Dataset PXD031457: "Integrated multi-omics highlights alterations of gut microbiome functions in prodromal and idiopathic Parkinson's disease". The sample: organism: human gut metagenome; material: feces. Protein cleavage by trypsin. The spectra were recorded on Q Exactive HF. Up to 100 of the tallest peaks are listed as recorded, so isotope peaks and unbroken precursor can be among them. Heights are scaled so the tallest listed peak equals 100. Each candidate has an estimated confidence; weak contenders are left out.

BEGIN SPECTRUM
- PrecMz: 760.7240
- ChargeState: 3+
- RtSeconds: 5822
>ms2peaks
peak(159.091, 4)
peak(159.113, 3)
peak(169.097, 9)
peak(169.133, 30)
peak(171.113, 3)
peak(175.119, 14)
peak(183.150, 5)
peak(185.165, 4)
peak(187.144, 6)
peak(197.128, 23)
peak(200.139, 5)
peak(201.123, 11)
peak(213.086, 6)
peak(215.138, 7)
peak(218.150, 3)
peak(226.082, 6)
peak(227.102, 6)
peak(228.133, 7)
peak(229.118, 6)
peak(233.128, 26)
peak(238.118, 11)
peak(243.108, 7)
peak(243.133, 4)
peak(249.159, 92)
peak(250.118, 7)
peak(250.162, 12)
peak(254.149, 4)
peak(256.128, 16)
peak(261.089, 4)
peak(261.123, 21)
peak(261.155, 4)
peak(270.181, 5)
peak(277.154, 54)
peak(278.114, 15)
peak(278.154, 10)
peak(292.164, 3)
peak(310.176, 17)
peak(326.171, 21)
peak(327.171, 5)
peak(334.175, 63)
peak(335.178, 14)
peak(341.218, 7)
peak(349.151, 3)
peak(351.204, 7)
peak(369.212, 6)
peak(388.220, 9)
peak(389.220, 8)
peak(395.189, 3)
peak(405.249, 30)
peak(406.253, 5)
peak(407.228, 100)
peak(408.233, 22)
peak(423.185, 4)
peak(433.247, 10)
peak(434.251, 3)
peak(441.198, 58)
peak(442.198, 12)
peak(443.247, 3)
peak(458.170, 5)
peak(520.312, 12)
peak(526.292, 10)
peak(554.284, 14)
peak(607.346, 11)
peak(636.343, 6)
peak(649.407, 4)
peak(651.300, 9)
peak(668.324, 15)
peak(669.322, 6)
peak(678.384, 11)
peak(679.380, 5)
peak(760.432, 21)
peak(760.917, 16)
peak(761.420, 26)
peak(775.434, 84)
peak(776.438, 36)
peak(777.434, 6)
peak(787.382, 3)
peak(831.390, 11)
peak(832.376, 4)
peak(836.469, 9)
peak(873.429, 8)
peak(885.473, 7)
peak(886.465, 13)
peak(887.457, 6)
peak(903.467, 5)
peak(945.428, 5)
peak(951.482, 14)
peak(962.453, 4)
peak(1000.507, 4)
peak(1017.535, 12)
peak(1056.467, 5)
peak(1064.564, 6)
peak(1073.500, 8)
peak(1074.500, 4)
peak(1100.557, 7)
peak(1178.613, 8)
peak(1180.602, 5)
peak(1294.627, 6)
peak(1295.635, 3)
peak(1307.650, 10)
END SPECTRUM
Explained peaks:
310.176 → y2
407.228 → y3
520.312 → y4
607.346 → y5
678.384 → y6
775.434 → y7
388.220 → y7 2+
1017.535 → y9
1180.602 → y10
1294.627 → y11
277.154 → b2
334.175 → b3
433.247 → b4
873.429 → b8
1100.557 → b10
292.164 → y2-H2O
389.220 → y3-H2O
885.473 → y8-H2O
886.465 → y8-NH3
443.247 → y8-H2O 2+
1000.507 → y9-NH3
249.159 → a2
405.249 → a4
169.097 → internal PA
169.133 → internal VP-CO
171.113 → internal IG
197.128 → internal VP
200.139 → internal IN-CO
201.123 → internal SL
228.133 → internal IN
229.118 → internal VE
233.128 → internal PY-CO
238.118 → internal PAS-H2O
243.108 → internal NQ
250.118 → internal NY-CO
254.149 → internal GVP
256.128 → internal PAS
261.123 → internal PY
270.181 → internal IGV
278.114 → internal NY
326.171 → internal PVE
369.212 → internal PASL
441.198 → internal PVED
554.284 → internal PVEDI
668.324 → internal PVEDIN
250.162 → a2 13C
327.171 → internal PVE 13C
335.178 → b3 13C
406.253 → a4 13C
408.233 → y3 13C
434.251 → b4 13C
442.198 → internal PVED 13C
669.322 → internal PVEDIN 13C
776.438 → y7 13C
1295.635 → y11 13C
Possible sequences:
1. YIGVPVEDINYNQPASLPYK (0.99)
Chemical formula: C106H158N24O32
Theoretical neutral mass: 2279.1474 Da
Cleavages seen: 13 of 19
Measured neutral mass: 2279.150 Da